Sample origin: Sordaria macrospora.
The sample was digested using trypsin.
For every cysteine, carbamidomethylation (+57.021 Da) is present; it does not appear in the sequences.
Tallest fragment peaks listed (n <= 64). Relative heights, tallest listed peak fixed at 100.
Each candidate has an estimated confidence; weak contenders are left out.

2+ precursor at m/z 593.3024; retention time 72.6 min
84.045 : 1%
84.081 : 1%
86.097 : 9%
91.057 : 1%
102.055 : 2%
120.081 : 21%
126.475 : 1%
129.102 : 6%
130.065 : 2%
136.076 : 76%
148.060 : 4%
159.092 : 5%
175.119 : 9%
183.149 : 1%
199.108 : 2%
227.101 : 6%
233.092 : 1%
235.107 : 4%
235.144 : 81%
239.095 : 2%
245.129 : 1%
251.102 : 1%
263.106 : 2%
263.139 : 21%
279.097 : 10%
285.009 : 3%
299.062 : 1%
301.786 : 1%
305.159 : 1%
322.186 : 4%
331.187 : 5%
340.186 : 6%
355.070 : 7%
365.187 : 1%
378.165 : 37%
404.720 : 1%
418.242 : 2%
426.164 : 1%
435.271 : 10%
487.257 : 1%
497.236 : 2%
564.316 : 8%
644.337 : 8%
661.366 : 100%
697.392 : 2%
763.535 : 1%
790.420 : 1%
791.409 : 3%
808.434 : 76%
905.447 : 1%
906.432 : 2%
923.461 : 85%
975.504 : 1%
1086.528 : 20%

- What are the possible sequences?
  VYDFGEAKTR
Est. probability: 90%

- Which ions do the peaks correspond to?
  y1 = 175.119 | y6 = 661.366 | y6++ = 331.187 | y7 = 808.434 | y7++ = 404.720 | y8 = 923.461 | y9 = 1086.528 | b2 = 263.139 | b3 = 378.165 | y6-NH3 = 644.337 | y6-H2O++ = 322.186 | y7-H2O = 790.420 | y7-NH3 = 791.409 | y8-H2O = 905.447 | y8-NH3 = 906.432 | b2-H2O = 245.129 | b9-H2O++ = 497.236 | a2 = 235.144 | int YD-CO = 251.102 | int YD = 279.097 | Imm-E-H2O = 84.045 | Imm-K-NH3 = 84.081 | Imm-E = 102.055 | Imm-F = 120.081 | Imm-Y = 136.076

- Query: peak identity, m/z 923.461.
  The ion y8 gives the peak at m/z 923.461; it corresponds to the last 8 residues (DFGEAKTR), charge 1+.

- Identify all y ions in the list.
  y1, y6, y7, y8 and y9.

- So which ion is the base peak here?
  Peak m/z 661.366 -> y6: the last 6 residues (GEAKTR), charge 1+.

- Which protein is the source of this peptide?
  Ribosome quality control complex subunit 2 (SMACR_01600, A0A8S8ZWV0), residues 699 to 708.